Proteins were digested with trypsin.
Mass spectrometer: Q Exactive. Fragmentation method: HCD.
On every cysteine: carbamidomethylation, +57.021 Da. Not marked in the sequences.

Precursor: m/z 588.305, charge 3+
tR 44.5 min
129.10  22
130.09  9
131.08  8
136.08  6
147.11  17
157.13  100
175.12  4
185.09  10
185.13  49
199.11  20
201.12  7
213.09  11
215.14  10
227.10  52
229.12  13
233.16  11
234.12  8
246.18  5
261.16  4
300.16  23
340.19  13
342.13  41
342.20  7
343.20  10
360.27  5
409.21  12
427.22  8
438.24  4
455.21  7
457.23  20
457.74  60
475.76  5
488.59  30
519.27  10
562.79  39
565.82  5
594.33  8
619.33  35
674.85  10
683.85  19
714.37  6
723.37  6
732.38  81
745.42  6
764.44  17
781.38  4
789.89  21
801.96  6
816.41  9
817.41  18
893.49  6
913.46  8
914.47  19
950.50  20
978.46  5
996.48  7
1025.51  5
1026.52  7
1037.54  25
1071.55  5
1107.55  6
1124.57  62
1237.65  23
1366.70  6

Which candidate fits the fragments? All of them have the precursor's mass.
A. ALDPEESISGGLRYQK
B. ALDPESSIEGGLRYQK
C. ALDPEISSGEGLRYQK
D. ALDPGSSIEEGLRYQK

It is C, ALDPEISSGEGLRYQK. b and y ions matched: 12 for A, 14 for B, 19 for C and 11 for D.

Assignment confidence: confident
Explained peaks: 157.13: a2+, 732.38: y13++, 1124.57: y10+, 227.10: internal-PE, 185.13: b2+, 342.13: internal-DPE, 562.79: y10++, 619.33: y11++, 488.59: y13+++, 1037.54: y9+, 1237.65: y11+, 300.16: b3+, 129.10: y1-H2O+, 789.89: y14++, 950.50: y8+, 199.11: internal-PE-CO, 683.85: y12++, 764.44: y6+, 147.11: y1+, 229.12: internal-LD, 340.19: internal-PEI, 213.09: internal-DP, 519.27: y9++, 674.85: y12-H2O++, 185.09: internal-DP-CO, 130.09: y1-NH3+, 594.33: y4+, 427.22: internal-PEIS, 455.21: internal-LDPE, 201.12: internal-IS, 136.08: imm(Y), 723.37: y13-H2O++, 893.49: y7+, 1366.70: y12+, 1107.55: y10-NH3+, 475.76: y8++, 781.38: y14-NH3++, 438.24: y3+